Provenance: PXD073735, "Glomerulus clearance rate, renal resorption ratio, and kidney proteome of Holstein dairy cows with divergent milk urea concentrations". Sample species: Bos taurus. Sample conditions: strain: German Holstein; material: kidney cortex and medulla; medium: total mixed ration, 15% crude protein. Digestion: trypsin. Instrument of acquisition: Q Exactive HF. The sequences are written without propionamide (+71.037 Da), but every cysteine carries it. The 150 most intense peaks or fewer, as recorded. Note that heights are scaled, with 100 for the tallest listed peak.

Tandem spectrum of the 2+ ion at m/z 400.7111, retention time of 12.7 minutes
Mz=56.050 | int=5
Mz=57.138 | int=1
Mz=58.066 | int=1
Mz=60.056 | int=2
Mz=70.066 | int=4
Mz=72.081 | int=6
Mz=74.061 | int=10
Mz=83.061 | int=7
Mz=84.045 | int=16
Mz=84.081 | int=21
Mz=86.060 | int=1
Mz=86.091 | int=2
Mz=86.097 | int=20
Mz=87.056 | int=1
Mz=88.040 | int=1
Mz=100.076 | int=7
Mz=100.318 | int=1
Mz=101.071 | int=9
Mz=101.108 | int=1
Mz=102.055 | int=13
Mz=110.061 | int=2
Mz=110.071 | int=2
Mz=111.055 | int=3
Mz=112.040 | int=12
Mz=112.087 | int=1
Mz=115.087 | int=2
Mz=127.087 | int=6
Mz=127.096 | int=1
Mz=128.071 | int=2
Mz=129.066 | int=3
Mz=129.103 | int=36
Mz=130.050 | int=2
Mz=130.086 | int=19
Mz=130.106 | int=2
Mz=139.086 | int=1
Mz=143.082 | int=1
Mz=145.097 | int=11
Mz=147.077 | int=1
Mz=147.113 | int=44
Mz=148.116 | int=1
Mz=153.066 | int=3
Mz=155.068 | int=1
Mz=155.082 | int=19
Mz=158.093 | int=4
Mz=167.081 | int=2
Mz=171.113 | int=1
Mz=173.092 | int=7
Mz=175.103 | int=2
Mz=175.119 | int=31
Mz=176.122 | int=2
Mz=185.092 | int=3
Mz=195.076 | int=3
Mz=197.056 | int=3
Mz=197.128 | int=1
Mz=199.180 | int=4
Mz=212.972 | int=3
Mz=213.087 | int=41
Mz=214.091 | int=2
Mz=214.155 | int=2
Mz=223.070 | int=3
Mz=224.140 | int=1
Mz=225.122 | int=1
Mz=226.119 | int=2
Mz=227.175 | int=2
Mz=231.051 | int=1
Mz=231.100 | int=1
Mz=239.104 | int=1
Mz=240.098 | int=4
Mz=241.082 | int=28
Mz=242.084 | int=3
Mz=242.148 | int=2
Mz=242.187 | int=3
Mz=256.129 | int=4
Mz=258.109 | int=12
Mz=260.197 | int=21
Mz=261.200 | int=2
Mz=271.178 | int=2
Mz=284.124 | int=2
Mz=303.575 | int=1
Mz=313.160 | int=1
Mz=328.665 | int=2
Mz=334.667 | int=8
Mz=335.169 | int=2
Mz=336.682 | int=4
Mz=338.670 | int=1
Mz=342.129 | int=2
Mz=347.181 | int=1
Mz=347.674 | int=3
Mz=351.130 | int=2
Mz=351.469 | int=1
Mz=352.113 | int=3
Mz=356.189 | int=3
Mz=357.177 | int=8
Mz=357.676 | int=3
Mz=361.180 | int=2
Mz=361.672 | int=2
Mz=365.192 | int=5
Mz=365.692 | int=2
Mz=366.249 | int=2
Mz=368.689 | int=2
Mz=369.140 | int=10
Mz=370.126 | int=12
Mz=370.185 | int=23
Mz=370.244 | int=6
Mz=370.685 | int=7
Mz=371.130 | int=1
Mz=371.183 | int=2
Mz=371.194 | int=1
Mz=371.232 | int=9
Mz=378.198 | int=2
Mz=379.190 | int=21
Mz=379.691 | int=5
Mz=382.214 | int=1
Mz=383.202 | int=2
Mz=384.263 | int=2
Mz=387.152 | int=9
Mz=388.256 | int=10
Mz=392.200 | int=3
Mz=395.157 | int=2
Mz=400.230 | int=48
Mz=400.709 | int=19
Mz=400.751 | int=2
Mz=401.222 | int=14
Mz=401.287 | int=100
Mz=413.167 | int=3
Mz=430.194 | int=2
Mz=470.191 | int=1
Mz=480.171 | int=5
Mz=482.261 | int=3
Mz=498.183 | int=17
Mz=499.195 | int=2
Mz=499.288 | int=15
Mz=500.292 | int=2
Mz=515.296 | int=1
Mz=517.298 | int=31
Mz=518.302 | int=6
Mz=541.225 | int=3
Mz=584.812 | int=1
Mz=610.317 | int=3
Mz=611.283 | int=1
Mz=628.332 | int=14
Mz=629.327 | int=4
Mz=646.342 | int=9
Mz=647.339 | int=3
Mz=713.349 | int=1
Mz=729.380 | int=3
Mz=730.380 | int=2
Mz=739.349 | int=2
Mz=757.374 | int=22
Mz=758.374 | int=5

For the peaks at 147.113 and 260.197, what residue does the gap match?
Delta = 113.084; match: leucine or isoleucine (L/I) (residue mass 113.084).

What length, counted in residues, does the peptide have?
7 amino acid residues.

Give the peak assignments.
147.11 = y_1 | 260.20 = y_2 | 388.26 = y_3 | 517.30 = y_4 | 646.34 = y_5 | 155.08 = b_2 | 284.12 = b_3 | 413.17 = b_4 | 541.23 = b_5 | 129.10 = y_1-H2O | 130.09 = y_1-NH3 | 242.19 = y_2-H2O | 370.24 = y_3-H2O | 371.23 = y_3-NH3 | 499.29 = y_4-H2O | 628.33 = y_5-H2O | 395.16 = b_4-H2O | 127.09 = a_2 | 256.13 = a_3 | 392.20 = precursor-NH3++ | 400.71 = precursor++ | 369.14 = int EEQ-H2O | 371.19 = int EQL | 387.15 = int EEQ | 70.07 = imm P | 84.05 = imm E-H2O | 84.08 = imm K-NH3 | 86.10 = imm L/I | 101.07 = imm Q | 101.11 = imm K | 102.06 = imm E | 130.11 = y_1-H2O 13C | 148.12 = y_1 13C | 261.20 = y_2 13C | 500.29 = y_4-H2O 13C | 518.30 = y_4 13C

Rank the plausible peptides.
{"GPEEQLK": "99%"}

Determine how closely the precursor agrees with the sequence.
The deviation from the calculated m/z of 400.7111 is +0.1 ppm.